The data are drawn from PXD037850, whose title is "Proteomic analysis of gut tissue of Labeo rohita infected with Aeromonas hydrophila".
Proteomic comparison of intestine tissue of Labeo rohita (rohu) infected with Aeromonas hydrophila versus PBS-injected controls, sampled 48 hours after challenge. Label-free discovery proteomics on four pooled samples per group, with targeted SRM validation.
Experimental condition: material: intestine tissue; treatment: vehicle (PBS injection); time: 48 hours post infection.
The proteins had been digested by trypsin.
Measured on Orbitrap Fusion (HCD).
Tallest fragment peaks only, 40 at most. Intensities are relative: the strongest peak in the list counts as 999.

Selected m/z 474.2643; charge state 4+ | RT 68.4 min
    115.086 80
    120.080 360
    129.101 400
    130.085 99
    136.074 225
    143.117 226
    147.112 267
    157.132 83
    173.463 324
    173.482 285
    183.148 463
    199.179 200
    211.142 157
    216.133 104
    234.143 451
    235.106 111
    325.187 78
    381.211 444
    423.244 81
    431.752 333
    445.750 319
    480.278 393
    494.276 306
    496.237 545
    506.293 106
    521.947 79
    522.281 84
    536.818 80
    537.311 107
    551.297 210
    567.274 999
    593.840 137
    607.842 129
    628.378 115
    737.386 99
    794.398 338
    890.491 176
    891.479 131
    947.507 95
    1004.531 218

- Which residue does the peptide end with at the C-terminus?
  Lysine, i.e. K.

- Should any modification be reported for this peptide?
  No, there is none to report.

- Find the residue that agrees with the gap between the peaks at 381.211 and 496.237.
  The gap is 115.026, which matches aspartate (D), residue mass 115.027.

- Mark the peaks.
  y_1	147.112
y_2	234.143
y_3	381.211
y_4	496.237
y_5	567.274
y_8	794.398
y_10	1004.531
b_7	890.491
b_7²⁺	445.750
b_8²⁺	494.276
b_11²⁺	607.842
y_1-H2O	129.101
y_1-NH3	130.085
y_2-H2O	216.133
prec²⁺	947.507
int(LP-CO)	183.148
int(LP)	211.142
int(FS)	235.106
int(PIGG)	325.187
immonium F	120.080
immonium Y	136.074

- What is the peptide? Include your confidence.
  KLDKEYLPIGGLADFSK (very strong, 99%)

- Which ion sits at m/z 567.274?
  The ion observed at m/z 567.274 is y_5. It represents the last 5 residues (ADFSK), charge 1+.

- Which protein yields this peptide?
  Aspartate aminotransferase, mitochondrial (H4Q32_013852, A0ABQ8LSF5), residues 70 to 86; it is shared, with other genes numbering 1.